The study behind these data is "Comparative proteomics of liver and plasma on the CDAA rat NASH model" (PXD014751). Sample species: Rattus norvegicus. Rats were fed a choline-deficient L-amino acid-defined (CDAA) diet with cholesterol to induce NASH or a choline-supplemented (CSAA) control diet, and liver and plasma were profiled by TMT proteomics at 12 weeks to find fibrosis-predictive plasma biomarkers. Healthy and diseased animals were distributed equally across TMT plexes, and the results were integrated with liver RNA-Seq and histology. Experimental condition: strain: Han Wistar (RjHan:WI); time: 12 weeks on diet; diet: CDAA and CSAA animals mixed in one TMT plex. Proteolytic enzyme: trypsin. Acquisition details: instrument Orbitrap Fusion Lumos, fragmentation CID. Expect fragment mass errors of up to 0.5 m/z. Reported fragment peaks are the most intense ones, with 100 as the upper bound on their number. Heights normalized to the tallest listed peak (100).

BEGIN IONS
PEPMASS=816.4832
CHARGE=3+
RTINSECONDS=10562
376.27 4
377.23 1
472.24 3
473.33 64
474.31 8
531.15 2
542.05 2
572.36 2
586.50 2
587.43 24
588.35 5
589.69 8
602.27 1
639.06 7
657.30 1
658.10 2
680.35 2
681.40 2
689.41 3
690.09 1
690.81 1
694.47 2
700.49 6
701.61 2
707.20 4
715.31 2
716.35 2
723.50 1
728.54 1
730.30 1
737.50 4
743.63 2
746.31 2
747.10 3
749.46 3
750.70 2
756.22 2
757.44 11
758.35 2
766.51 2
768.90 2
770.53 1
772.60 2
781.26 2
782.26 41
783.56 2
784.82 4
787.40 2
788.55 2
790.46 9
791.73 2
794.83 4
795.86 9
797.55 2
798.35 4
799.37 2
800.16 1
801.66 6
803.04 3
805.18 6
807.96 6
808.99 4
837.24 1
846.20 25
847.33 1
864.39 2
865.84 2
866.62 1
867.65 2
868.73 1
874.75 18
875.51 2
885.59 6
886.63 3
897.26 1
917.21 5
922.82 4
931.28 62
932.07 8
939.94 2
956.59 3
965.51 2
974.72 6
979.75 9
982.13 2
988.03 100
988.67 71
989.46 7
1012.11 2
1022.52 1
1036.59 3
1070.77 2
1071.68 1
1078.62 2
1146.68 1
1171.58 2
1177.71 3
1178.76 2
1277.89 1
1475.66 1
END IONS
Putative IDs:
1. (+229.16)-HLLGVDTLVVTNAAGGLNPK(+229.16): almost certain
PTMs: a TMT 6/10/11-plex tag on the N-terminus and a TMT 6/10/11-plex tag on K20 | Elemental formula: C104[13C]8H189N27[15N]2O31 | Calculated mass: 2446.4313 Da | Intensity explained: 61% | Bond coverage: 11 of 19 | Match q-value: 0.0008 | Precursor neutral mass: 2446.428 Da | Order not fixed by the main ion series: H1-V5, D6-V9, A14-G15
Peak identities: y1+ = 376.27 | y1+ isotope = 377.23 | y2+ = 473.33 | y2+ isotope = 474.31 | y10++ = 586.50 | y3+ = 587.43 | y3+ isotope = 588.35 | b10++ = 639.06 | b11++ = 689.41 | y4+ = 700.49 | y4+ isotope = 701.61 | b12-H2O++ = 737.50 | b5+ = 749.46 | y5+ = 757.44 | y5+ isotope = 758.35 | b13++ = 782.26 | y6-NH3+ = 797.55 | b15++ = 846.20 | b16++ = 874.75 | y7+ = 885.59 | y7+ isotope = 886.63 | b17++ = 931.28 | y8+ = 956.59 | b18++ = 988.03 | b19++ = 1036.59 | b9+ = 1177.71 | b9+ isotope = 1178.76